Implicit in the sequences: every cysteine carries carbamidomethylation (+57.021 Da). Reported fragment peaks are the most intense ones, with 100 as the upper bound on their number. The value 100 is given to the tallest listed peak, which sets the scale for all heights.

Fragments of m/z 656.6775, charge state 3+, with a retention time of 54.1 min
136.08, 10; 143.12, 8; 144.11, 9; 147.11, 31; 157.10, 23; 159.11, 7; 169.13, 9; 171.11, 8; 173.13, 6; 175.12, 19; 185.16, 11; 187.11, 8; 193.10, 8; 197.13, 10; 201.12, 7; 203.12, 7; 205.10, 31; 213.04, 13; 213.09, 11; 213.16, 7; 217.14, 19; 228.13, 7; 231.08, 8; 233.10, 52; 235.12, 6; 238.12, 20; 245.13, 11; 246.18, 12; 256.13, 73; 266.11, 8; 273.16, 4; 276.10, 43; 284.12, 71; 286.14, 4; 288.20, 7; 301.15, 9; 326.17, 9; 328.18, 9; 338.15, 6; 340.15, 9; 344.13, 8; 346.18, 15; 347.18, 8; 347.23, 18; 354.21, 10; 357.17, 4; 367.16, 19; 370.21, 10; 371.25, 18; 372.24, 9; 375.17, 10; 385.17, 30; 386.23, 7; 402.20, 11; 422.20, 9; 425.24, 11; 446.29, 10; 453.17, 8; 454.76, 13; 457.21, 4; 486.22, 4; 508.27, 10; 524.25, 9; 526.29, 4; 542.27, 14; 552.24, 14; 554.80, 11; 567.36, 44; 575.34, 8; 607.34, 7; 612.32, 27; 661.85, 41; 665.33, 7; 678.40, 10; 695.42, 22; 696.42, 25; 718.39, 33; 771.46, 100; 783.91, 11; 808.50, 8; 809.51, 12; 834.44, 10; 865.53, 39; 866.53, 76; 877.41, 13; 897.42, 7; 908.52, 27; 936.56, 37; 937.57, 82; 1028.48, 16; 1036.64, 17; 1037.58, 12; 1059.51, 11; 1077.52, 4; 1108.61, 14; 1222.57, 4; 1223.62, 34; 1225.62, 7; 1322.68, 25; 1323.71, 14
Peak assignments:
144.11,a1
147.11,y1
246.18,y2
273.16,a2
284.12,b2-NH3
286.14,int(VDA)
301.15,b2
326.17,int(PVE)
338.15,int(AEH)
346.18,int(TMI)
347.23,y3
385.17,b3-NH3
386.23,y7²⁺
402.20,b3
422.20,b7-NH3²⁺
425.24,int(PVEV)
446.29,y4
453.17,int(DAEH)
454.76,y8²⁺
526.29,int(PVEVT)
554.80,y10²⁺
575.34,y5
612.32,y11²⁺
661.85,y12²⁺
718.39,y13²⁺
771.46,y7
783.91,y14²⁺
834.44,y15²⁺
908.52,y8
1037.58,y9
1108.61,y10
1223.62,y11
1322.68,y12
Candidates, best first:
1. K[+43.0058]ETMIVDAEHPVEVTVK [0.90]
Modified residues: carbamylation on K1 | Molecular formula: C85H142N22O29S | Calculated monoisotopic mass: 1967.0034 Da | Bond coverage: 14 of 16 | Protein: Complement component C3 (DPMN_128616, A0A9D4H4B5) | Location: 64-80 | Measured neutral mass: 1967.011 Da

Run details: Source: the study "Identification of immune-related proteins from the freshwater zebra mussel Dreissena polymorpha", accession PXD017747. The biological material was derived from Dreissena polymorpha. The protease used was trypsin. MS instrument: Q Exactive HF.